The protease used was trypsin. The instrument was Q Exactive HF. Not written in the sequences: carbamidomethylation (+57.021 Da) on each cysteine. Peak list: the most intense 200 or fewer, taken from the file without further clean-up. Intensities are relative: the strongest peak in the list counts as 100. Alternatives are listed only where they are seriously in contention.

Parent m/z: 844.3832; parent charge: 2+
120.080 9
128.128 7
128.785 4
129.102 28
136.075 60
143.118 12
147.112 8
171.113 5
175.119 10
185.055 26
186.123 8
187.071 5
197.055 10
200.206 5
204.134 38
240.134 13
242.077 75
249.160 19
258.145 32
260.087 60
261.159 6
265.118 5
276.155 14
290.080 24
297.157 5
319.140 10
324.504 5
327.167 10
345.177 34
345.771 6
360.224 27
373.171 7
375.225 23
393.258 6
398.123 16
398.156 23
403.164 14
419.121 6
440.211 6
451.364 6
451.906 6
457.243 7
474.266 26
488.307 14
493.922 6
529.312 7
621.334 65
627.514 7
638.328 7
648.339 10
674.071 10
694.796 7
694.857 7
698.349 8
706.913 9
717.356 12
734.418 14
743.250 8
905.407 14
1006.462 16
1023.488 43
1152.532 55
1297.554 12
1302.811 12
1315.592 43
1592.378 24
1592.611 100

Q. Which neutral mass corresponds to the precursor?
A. Result 1686.752 Da; calc: (m/z − 1.00728) × 2.

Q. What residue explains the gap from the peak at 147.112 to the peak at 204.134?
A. Gap of 57.022 observed, consistent with residue mass 57.021 for glycine (G).

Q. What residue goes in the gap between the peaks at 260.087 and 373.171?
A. The residue matching the gap of 113.084 is leucine or isoleucine (L/I), residue mass 113.084.

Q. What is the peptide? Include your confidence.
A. DSGLYECEIFNGVGK
Confidence: very high, 99%

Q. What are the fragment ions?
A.
  147.112 y1
  204.134 y2
  360.224 y4
  474.266 y5
  621.334 y6
  734.418 y7
  1023.488 y9
  1152.532 y10
  1315.592 y11
  260.087 b3
  373.171 b4
  129.102 y1-H2O
  186.123 y2-H2O
  457.243 y5-NH3
  1006.462 y9-NH3
  185.055 b2-H2O
  242.077 b3-H2O
  345.177 a4
  143.118 GL-CO internal
  171.113 GL internal
  240.134 SGL-H2O internal
  258.145 SGL internal
  261.159 IF internal
  290.080 EC internal
  319.140 FNG internal
  403.164 CEI internal
  419.121 ECE internal
  120.080 imm(F)
  136.075 imm(Y)

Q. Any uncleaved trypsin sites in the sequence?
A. Zero.